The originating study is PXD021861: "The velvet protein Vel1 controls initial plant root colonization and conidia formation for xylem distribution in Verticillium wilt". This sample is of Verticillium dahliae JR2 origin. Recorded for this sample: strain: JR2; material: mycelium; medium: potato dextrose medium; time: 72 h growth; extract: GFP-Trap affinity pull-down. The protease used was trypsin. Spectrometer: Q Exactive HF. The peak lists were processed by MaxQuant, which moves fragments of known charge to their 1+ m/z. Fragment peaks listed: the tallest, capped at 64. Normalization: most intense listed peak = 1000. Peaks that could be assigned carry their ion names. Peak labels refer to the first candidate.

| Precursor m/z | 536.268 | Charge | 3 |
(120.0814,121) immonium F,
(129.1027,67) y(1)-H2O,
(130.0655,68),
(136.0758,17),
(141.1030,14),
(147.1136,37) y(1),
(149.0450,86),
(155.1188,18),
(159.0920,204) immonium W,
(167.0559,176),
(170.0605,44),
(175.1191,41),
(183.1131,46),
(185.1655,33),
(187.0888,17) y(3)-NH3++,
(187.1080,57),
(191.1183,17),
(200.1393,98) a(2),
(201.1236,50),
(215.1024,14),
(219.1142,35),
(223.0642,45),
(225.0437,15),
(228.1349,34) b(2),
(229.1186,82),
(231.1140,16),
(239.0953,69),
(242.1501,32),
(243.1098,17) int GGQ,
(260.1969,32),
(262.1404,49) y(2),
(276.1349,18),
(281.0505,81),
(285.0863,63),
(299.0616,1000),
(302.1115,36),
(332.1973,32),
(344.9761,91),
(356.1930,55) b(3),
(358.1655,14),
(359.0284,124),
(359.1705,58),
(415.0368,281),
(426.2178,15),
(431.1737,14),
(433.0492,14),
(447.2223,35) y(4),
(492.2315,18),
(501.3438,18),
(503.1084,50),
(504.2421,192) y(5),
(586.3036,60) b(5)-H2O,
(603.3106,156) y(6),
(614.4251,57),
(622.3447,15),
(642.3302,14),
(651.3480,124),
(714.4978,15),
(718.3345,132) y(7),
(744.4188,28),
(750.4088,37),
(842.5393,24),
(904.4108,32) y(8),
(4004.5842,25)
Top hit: NIQFTVWDVGGQDK
Match confidence: very strong
Lower-ranked matches: none
Monoisotopic mass: 1605.7787 Da; Intensity explained: 29%; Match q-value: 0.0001; Neutral mass: 1605.782 Da